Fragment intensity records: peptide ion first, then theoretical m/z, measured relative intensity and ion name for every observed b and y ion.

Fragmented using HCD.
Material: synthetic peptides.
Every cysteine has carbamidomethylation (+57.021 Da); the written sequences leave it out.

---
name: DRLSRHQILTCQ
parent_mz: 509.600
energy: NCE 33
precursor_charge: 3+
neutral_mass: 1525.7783
peaks:
- [147.076, 100.0, "y1"]
- [272.135, 2.4, "b2"]
- [307.107, 14.2, "y2"]
- [314.680, 0.4, "b5(2+)"]
- [383.209, 4.6, "b6(2+)"]
- [385.219, 0.9, "b3"]
- [408.155, 2.5, "y3"]
- [447.239, 14.1, "b7(2+)"]
- [503.781, 31.7, "b8(2+)"]
- [560.323, 37.3, "b9(2+)"]
- [610.847, 39.7, "b10(2+)"]
- [628.353, 2.6, "b5"]
- [634.323, 1.7, "y5"]
- [690.862, 16.4, "b11(2+)"]

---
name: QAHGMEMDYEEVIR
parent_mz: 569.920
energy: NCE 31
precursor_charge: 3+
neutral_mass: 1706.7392
peaks:
- [175.119, 38.8, "y1"]
- [288.203, 18.2, "y2"]
- [327.637, 5.0, "b6(2+)"]
- [337.162, 3.4, "b3"]
- [387.271, 33.3, "y3"]
- [450.671, 15.8, "b8(2+)"]
- [516.314, 100.0, "y4"]
- [525.224, 6.3, "b5"]
- [645.357, 96.8, "y5"]
- [654.266, 30.0, "b6"]
- [785.307, 9.8, "b7"]
- [808.420, 39.3, "y6"]
- [900.334, 38.3, "b8"]
- [923.447, 32.5, "y7"]
- [1063.397, 5.2, "b9"]

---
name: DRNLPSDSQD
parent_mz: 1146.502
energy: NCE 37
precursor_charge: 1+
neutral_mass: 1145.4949
peaks:
- [262.103, 6.6, "y2"]
- [272.135, 31.6, "b2"]
- [349.135, 4.3, "y3"]
- [386.178, 40.3, "b3"]
- [499.262, 19.0, "b4"]
- [551.194, 3.5, "y5"]
- [648.247, 55.2, "y6"]
- [683.347, 35.0, "b6"]
- [761.331, 5.8, "y7"]
- [798.374, 100.0, "b7"]
- [885.406, 6.6, "b8"]
- [1013.465, 10.5, "b9"]
- [1031.475, 56.9, "y9"]

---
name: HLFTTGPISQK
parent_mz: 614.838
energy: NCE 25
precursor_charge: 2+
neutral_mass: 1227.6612
peaks:
- [147.113, 4.2, "y1"]
- [251.150, 84.5, "b2"]
- [275.171, 4.0, "y2"]
- [362.203, 9.4, "y3"]
- [377.698, 1.3, "b7(2+)"]
- [398.219, 9.2, "b3"]
- [434.240, 1.3, "b8(2+)"]
- [477.756, 1.2, "b9(2+)"]
- [499.266, 3.1, "b4"]
- [572.340, 4.2, "y5"]
- [600.314, 4.0, "b5"]
- [629.362, 7.2, "y6"]
- [657.336, 4.9, "b6"]
- [730.409, 10.2, "y7"]
- [831.457, 20.8, "y8"]
- [867.472, 8.1, "b8"]
- [954.504, 3.8, "b9"]
- [978.525, 100.0, "y9"]
- [1082.563, 3.2, "b10"]
- [1091.609, 18.7, "y10"]

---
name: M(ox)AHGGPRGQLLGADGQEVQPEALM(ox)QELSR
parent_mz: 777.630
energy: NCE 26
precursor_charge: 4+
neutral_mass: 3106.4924
peaks:
- [175.119, 2.1, "y1"]
- [219.080, 0.4, "b2"]
- [262.151, 5.9, "y2"]
- [356.139, 2.6, "b3"]
- [375.235, 5.0, "y3"]
- [390.189, 1.7, "y6(2+)"]
- [397.873, 0.4, "b12(3+)"]
- [413.160, 0.4, "b4"]
- [421.552, 1.4, "b13(3+)"]
- [446.731, 1.8, "y7(2+)"]
- [454.711, 0.9, "b9(2+)"]
- [459.895, 1.3, "b14(3+)"]
- [470.182, 0.7, "b5"]
- [478.902, 5.0, "b15(3+)"]
- [482.250, 1.4, "y8(2+)"]
- [504.278, 3.9, "y4"]
- [511.253, 4.7, "b10(2+)"]
- [521.588, 3.9, "b16(3+)"]
- [546.771, 0.4, "y9(2+)"]
- [564.602, 17.8, "b17(3+)"]
- [567.795, 12.0, "b11(2+)"]
- [595.298, 60.6, "y10(2+)"]
- [596.306, 18.0, "b12(2+)"]
- [597.625, 3.3, "b18(3+)"]
- [631.825, 13.6, "b13(2+)"]
- [632.336, 13.6, "y5"]
- [640.311, 1.0, "b19(3+)"]
- [659.327, 3.9, "y11(2+)"]
- [689.338, 22.2, "b14(2+)"]
- [708.861, 1.0, "y12(2+)"]
- [717.849, 12.4, "b15(2+)"]
- [739.355, 0.6, "b22(3+)"]
- [773.383, 3.9, "y13(2+)"]
- [779.372, 9.0, "y6"]
- [781.878, 40.0, "b16(2+)"]
- [837.412, 4.1, "y14(2+)"]
- [846.400, 100.0, "b17(2+)"]
- [892.456, 7.0, "y7"]
- [895.934, 30.6, "b18(2+)"]
- [959.963, 31.0, "b19(2+)"]
- [963.493, 7.8, "y8"]
- [1021.500, 1.5, "b10"]
- [1073.011, 1.8, "b21(2+)"]
- [1092.535, 2.9, "y9"]
- [1108.529, 1.8, "b22(2+)"]
- [1134.584, 2.1, "b11"]
- [1165.071, 0.9, "b23(2+)"]
- [1189.588, 58.8, "y10"]
- [1191.605, 11.5, "b12"]
- [1238.589, 0.6, "b24(2+)"]
- [1302.618, 1.0, "b25(2+)"]
- [1317.647, 7.6, "y11"]
- [1319.666, 1.7, "y24(2+)"]
- [1377.669, 0.9, "b14"]
- [1416.715, 0.9, "y12"]

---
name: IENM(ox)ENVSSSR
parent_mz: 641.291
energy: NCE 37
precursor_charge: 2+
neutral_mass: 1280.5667
peaks:
- [175.119, 16.7, "y1"]
- [243.134, 47.6, "b2"]
- [349.183, 29.8, "y3"]
- [357.177, 16.6, "b3"]
- [436.215, 100.0, "y4"]
- [535.283, 32.0, "y5"]
- [649.326, 67.5, "y6"]
- [778.369, 61.9, "y7"]
- [925.404, 14.7, "y8"]
- [1039.447, 21.4, "y9"]

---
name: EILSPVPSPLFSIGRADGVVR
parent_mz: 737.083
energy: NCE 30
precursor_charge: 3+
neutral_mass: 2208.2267
peaks:
- [175.119, 6.5, "y1"]
- [243.134, 28.6, "b2"]
- [356.218, 9.4, "b3"]
- [430.277, 14.3, "y4"]
- [443.250, 6.0, "b4"]
- [515.294, 1.1, "y10(2+)"]
- [540.303, 0.7, "b5"]
- [616.341, 0.8, "y6"]
- [639.371, 1.0, "b6"]
- [645.370, 1.1, "y12(2+)"]
- [693.896, 4.7, "y13(2+)"]
- [737.412, 22.5, "y14(2+)"]
- [785.939, 90.3, "y15(2+)"]
- [829.464, 1.4, "y8"]
- [835.473, 6.3, "y16(2+)"]
- [883.999, 100.0, "y17(2+)"]
- [918.996, 2.5, "b18(2+)"]
- [927.515, 35.3, "y18(2+)"]
- [984.057, 18.6, "y19(2+)"]

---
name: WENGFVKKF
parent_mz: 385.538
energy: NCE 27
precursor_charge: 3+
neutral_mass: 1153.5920
peaks:
- [166.086, 91.1, "y1"]
- [261.176, 14.1, "y4(2+)"]
- [294.181, 83.5, "y2"]
- [316.129, 8.0, "b2"]
- [334.710, 14.2, "y5(2+)"]
- [363.221, 24.5, "y6(2+)"]
- [420.242, 40.1, "y7(2+)"]
- [422.276, 57.4, "y3"]
- [430.172, 23.8, "b3"]
- [484.764, 100.0, "y8(2+)"]
- [521.345, 51.8, "y4"]
- [668.413, 11.2, "y5"]
- [725.434, 36.5, "y6"]
- [839.477, 7.6, "y7"]